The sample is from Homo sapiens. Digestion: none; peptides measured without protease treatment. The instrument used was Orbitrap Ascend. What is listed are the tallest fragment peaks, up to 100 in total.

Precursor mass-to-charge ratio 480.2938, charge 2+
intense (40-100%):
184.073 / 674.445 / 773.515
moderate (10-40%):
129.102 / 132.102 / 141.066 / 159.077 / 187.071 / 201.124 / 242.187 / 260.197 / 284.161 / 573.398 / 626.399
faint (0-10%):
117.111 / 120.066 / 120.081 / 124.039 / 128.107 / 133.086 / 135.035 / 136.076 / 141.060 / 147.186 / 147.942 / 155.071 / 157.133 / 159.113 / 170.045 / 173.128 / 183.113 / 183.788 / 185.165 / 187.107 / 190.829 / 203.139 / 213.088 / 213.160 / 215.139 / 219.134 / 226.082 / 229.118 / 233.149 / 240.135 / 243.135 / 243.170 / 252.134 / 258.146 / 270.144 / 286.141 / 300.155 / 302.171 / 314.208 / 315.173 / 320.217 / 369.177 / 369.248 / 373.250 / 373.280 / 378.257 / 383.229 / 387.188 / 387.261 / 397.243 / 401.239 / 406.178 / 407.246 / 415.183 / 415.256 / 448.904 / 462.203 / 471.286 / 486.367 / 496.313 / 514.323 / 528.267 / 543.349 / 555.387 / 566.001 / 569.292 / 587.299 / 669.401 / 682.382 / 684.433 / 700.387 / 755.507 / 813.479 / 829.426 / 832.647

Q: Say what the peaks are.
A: y6+ (674.445) | y7+ (773.515) | a2+ (159.077) | y2+ (260.197) | y5+ (573.398) | b2+ (187.071) | TSL-H2O internal (284.161) | y1+ (132.102) | VT internal (201.124) | y2-H2O+ (242.187) | y3+ (373.280) | TSLL internal (415.256) | VT-CO internal (173.128) | y4+ (486.367) | b7+ (700.387) | b4+ (387.188) | b3+ (286.141) | y7++ (387.261) | VT-H2O internal (183.113) | b6-H2O+ (569.292) | y7-H2O+ (755.507) | y2-NH3+ (243.170) | b4-H2O+ (369.177) | EV internal (229.118) | VTSL internal (401.239) | b6+ (587.299) | b7-H2O+ (682.382) | SLL internal (314.208) | y5-H2O+ (555.387) | a3+ (258.146) | TSL internal (302.171) | precursor-H2O++ (471.286) | y7-H2O++ (378.257)

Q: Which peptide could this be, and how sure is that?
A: GEVTSLLKL (0.99)

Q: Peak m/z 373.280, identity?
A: The ion y3+ accounts for m/z 373.280: the last 3 residues (LKL), charge 1+.

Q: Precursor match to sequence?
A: A theoretical m/z of 480.2922 puts the error at +3.3 ppm.